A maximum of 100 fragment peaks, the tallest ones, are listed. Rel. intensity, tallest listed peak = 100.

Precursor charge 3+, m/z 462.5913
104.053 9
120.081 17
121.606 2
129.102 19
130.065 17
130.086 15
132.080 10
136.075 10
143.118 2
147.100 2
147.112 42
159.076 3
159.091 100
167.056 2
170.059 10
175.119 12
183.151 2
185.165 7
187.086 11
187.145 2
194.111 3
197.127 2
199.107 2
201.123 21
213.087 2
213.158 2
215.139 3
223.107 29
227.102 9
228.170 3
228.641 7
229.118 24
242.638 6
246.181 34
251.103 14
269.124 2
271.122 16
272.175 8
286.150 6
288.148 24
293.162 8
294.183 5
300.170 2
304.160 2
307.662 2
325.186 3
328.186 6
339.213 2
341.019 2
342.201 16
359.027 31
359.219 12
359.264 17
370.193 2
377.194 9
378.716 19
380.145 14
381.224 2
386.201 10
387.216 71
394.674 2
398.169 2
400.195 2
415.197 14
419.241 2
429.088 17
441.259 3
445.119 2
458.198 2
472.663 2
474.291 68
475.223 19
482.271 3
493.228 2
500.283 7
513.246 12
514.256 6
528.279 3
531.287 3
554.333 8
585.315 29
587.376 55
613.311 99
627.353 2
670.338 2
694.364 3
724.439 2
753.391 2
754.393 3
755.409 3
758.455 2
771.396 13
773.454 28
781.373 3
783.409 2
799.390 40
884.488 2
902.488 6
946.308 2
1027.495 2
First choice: MRVPEWIDIVK 99%
Theoretical neutral mass: 1384.7537 Da; Precursor error: -1.2 ppm; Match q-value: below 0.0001; Protein match: 40S ribosomal protein S19a (100113728, A0A7M7G3M2); Protein positions: 28-38; Taxon: Nasonia vitripennis; Observed mass: 1384.752 Da; Order not shown by the fragments: M1-R2
Fragment matches: imm(M) at 104.053, y1-H2O at 129.102, y1-NH3 at 130.086, y1 at 147.112, imm(W) at 159.091, internal-IV-CO at 185.165, b3²⁺ at 194.111, internal-VP at 197.127, internal-PE-CO at 199.107, internal-ID-CO at 201.123, internal-IV at 213.158, internal-PE at 227.102, y2-H2O at 228.170, y4-H2O²⁺ at 228.641, internal-ID at 229.118, b4²⁺ at 242.638, y2 at 246.181, b2-NH3 at 271.122, internal-WI-CO at 272.175, b2 at 288.148, internal-WI at 300.170, internal-DIV at 328.186, internal-IDI at 342.201, a3 at 359.219, y3 at 359.264, b3-NH3 at 370.193, y6-NH3²⁺ at 378.716, b3 at 387.216, b6²⁺ at 400.195, internal-WID at 415.197, y4 at 474.291, internal-RVPE at 482.271, y8²⁺ at 500.283, b8²⁺ at 514.256, internal-WIDI at 528.279, a5 at 585.315, y5 at 587.376, b5 at 613.311, a6 at 771.396, y6 at 773.454, b6-H2O at 781.373, b6 at 799.390, y7-H2O at 884.488, y7 at 902.488, b8 at 1027.495

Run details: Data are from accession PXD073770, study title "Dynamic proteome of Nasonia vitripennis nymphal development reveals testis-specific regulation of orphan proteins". The sample was obtained from Nasonia vitripennis. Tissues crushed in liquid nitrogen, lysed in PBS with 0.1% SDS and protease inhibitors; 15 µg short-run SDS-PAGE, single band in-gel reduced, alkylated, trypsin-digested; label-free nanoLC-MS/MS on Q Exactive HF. The peptides come from proteins digested with trypsin. The peptides were measured on Q Exactive HF.